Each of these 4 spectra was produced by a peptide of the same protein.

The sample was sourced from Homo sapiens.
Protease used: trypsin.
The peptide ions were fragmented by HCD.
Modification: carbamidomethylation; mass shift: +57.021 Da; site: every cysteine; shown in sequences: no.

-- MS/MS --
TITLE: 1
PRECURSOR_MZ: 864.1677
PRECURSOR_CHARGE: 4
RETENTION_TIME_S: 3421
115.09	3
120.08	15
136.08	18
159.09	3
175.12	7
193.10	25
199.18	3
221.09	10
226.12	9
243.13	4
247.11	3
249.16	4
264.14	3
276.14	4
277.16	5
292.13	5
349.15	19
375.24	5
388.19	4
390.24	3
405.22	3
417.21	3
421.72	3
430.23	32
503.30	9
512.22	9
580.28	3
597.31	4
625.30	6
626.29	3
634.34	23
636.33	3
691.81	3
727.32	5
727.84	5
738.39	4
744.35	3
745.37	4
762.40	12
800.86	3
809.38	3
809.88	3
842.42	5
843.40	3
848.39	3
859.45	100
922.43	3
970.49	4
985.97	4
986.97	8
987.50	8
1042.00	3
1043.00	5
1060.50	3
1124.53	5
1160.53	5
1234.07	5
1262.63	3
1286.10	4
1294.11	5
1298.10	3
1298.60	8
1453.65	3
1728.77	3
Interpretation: GYQYLLEPGDFRHWNEWGAFQPQMQSLR - 99%
Ions assigned: 859.45 = y(7), 430.23 = y(7)(2+), 193.10 = a(2), 634.34 = y(5), 349.15 = b(3), 136.08 = imm. Y, 120.08 = imm. F, 762.40 = y(6), 221.09 = b(2), 226.12 = internal QP, 503.30 = y(4), 512.22 = b(4), 1298.60 = b(21)(2+) M+1, 175.12 = y(1), 625.30 = b(5), 292.13 = internal YQ, 375.24 = y(3), 1294.11 = y(21)(2+), 1160.53 = b(19)(2+), 277.16 = internal YL, 842.42 = y(7)-17, 1234.07 = b(20)(2+), 745.37 = y(6)-17, 276.14 = internal FQ, 970.49 = y(8)-17, 597.31 = a(5), 243.13 = internal LE, 738.39 = b(6), 249.16 = internal YL-28, 421.72 = y(7)-17(2+), 264.14 = internal YQ-28, 1262.63 = y(11), 1298.10 = b(21)(2+), 159.09 = imm. W, 626.29 = b(15)(3+), 405.22 = internal QYL, 390.24 = internal YLL

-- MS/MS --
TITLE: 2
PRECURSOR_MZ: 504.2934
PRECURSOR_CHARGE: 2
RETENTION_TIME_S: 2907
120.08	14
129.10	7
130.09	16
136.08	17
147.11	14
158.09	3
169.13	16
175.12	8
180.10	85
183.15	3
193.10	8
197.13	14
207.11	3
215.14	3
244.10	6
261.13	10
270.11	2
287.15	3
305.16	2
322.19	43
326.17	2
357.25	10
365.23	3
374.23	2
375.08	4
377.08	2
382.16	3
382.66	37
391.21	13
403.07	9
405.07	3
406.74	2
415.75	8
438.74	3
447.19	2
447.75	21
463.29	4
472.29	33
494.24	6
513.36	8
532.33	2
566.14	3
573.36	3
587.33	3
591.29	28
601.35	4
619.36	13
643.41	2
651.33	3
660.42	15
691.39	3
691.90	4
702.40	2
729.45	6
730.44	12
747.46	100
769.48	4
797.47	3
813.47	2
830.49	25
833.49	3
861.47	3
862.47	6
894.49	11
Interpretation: LM[Oxidation]SFRPIK - 99%
Ions assigned: 747.46 = y(6), 472.29 = parent-64(2+), 830.49 = y(7)-64, 447.75 = y(7)(2+), 130.09 = y(1)-17, 660.42 = y(5), 120.08 = imm. F, 197.13 = b(2)-64, 147.11 = y(1), 391.21 = internal SFR, 894.49 = y(7), 261.13 = b(2), 357.25 = y(3), 415.75 = y(7)-64(2+), 513.36 = y(4), 129.10 = y(1)-18, 729.45 = y(6)-18, 861.47 = b(7), 651.33 = b(5), 797.47 = b(7)-64, 365.23 = y(6)-18(2+), 438.74 = y(7)-18(2+), 374.23 = y(6)(2+), 326.17 = b(5)(2+)

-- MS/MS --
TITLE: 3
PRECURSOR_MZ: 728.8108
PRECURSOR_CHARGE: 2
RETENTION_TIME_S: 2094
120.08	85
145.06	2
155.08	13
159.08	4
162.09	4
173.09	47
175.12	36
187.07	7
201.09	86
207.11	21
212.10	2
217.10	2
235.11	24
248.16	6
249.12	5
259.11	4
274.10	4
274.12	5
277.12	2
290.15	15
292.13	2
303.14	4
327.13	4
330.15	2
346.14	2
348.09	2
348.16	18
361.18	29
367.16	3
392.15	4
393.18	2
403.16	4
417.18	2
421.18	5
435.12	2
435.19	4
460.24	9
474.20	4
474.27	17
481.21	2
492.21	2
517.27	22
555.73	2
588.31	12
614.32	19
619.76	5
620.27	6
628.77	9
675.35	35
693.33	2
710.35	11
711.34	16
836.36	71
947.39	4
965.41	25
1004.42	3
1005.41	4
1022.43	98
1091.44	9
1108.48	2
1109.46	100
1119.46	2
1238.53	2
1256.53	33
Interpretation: AEFSGECSN[Deamidated]LADR - 99%
Ions assigned: 1109.46 = y(10), 1022.43 = y(9), 201.09 = b(2), 120.08 = imm. F, 836.36 = y(7), 173.09 = a(2), 175.12 = y(1), 1256.53 = y(11), 361.18 = y(3), 965.41 = y(8), 235.11 = internal FS, 207.11 = internal FS-28, 348.16 = b(3), 474.27 = y(4), 290.15 = y(2), 1091.44 = y(10)-18, 628.77 = y(11)(2+), 187.07 = internal GE, 620.27 = y(11)-18(2+) M+1, 619.76 = y(11)-18(2+), 421.18 = internal EFSG, 249.12 = internal EF-28, 274.12 = internal FSG-18, 947.39 = y(8)-18, 259.11 = internal EF-18, 435.19 = b(4), 159.08 = internal GE-28, 1004.42 = y(9)-18, 217.10 = internal FS-18, 277.12 = internal EF, 330.15 = b(3)-18, 1238.53 = y(11)-18, 417.18 = b(4)-18, 145.06 = internal SG, 292.13 = internal FSG, 492.21 = b(5)

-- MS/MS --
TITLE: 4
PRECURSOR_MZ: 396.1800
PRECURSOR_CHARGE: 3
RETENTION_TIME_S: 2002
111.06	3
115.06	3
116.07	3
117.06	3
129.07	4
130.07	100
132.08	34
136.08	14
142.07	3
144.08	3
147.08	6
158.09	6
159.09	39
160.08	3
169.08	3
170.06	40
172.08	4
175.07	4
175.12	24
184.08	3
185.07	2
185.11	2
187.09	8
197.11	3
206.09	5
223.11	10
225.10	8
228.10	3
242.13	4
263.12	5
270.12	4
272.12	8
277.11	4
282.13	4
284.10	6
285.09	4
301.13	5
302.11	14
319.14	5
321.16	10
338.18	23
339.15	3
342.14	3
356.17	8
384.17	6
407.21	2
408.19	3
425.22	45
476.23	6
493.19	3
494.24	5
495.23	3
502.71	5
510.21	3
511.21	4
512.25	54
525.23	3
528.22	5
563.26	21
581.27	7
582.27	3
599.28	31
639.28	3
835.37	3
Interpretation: WNTWSSSYR - 90%
Ions assigned: 512.25 = y(4), 425.22 = y(3), 159.09 = imm. W, 599.28 = y(5), 175.12 = y(1), 338.18 = y(2), 136.08 = imm. Y, 321.16 = y(2)-17, 581.27 = y(5)-18, 147.08 = internal SS-28, 158.09 = y(1)-17, 384.17 = b(3)-18, 494.24 = y(4)-18, 301.13 = b(2), 175.07 = internal SS, 495.23 = y(4)-17, 408.19 = y(3)-17, 407.21 = y(3)-18

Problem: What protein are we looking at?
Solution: Beta-crystallin B1 (CRYBB1, P53674).

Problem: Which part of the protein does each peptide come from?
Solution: AEFSGECSNLADR (74-86), WNTWSSSYR (124-132), LMSFRPIK (136-143), GYQYLLEPGDFRHWNEWGAFQPQMQSLR (203-230).

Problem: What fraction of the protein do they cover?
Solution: covered=58; length=252 residues; coverage=23%